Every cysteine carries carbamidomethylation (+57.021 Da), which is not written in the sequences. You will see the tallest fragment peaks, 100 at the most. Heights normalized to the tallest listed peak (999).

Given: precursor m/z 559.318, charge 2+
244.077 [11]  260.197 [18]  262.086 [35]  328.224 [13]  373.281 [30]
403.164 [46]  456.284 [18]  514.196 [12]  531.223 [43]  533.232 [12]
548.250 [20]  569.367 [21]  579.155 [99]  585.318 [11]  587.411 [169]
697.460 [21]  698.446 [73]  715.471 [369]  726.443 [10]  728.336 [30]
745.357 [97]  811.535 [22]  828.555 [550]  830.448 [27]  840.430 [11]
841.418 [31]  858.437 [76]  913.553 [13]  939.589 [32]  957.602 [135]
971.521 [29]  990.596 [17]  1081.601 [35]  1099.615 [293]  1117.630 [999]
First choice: CEIQK(+86.04)ILK, 0.90
Modified residues: hydroxyisobutyrylation on K5
Chemical formula: C49H88N12O15S
Calculated mass: 1116.6213 Da
Share of listed intensity explained: 83%
Bonds covered: 7 of 7
Source protein: Sulfotransferase 1 family member D1 (Sult1d1, Q3UZZ6)
Position in protein: 202-209
Observed mass: 1116.621 Da
Order not fixed by the main ion series: none
Peak identities: {"260.20": "y2", "373.28": "y3", "587.41": "y4", "715.47": "y5", "828.56": "y6", "957.60": "y7", "403.16": "b3", "531.22": "b4", "745.36": "b5", "858.44": "b6", "971.52": "b7", "698.45": "y5-NH3", "811.54": "y6-NH3", "939.59": "y7-H2O", "514.20": "b4-NH3", "840.43": "b6-H2O", "841.42": "b6-NH3", "262.09": "a2", "830.45": "a6", "1117.63": "p", "328.22": "K(+86.04)I internal", "456.28": "IQK(+86.04) internal", "569.37": "IQK(+86.04)I internal"}

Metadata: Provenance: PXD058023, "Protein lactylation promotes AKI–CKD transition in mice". This sample is of Mus musculus origin. The sample: material: kidney. Enzymatic digestion was performed using trypsin. Note that the instrument was timsTOF Pro. The peak lists were processed by MaxQuant, which moves fragments of known charge to their 1+ m/z.